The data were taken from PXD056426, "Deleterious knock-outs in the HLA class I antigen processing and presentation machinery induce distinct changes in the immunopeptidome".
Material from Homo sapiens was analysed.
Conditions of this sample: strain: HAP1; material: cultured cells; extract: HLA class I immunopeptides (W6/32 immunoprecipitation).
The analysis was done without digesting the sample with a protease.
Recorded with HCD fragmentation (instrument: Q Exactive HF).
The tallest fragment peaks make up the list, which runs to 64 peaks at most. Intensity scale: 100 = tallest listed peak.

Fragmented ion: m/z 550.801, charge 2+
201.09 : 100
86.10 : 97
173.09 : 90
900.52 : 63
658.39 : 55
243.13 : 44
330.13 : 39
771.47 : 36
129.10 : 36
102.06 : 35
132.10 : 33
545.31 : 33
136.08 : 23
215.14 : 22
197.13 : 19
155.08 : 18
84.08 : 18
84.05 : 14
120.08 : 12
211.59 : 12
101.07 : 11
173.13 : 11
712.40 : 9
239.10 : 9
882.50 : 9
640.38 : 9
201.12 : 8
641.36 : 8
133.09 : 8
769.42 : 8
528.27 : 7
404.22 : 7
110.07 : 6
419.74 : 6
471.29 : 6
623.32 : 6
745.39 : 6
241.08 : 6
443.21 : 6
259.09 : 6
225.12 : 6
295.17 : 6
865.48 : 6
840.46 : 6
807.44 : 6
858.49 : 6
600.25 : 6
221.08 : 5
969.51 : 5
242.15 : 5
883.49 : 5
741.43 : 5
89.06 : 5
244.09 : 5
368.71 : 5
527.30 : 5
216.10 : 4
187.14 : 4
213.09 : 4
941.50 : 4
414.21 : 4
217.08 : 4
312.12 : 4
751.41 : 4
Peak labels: y1 +L (132.10), y4 +RQE (545.31), y5 +L (658.39), y6 +I (771.47), y7 +E (900.52), b2 +AE (201.09), b3 +E (330.13), b4 +I (443.21), b6 +LR (712.40), b7 +Q (840.46), b8 +E (969.51), y2-H2O (243.13), y4-H2O (527.30), y4-NH3 (528.27), y5-H2O (640.38), y5-NH3 (641.36), y7-H2O (882.50), y7-NH3 (883.49), b3-H2O (312.12), a2 (173.09), a8 (941.50), int(EE-H2O) (241.08), int(EE) (259.09), int(RQE) (414.21), imm(E-H2O) (84.05), imm(L/I) (86.10), imm(Q) (101.07), imm(E) (102.06)
Potential peptides: {"AEEILRQEL": 0.99}
Chemical formula: C47H81N13O17
Theoretical neutral mass: 1099.5873 Da
Bond coverage: 7 of 8
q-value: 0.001
Protein match: Tetratricopeptide repeat protein 27 (TTC27, Q6P3X3)
Residues: 485-493
Taxon: Homo sapiens
Neutral mass: 1099.587 Da
Order taken from the database: A1-E2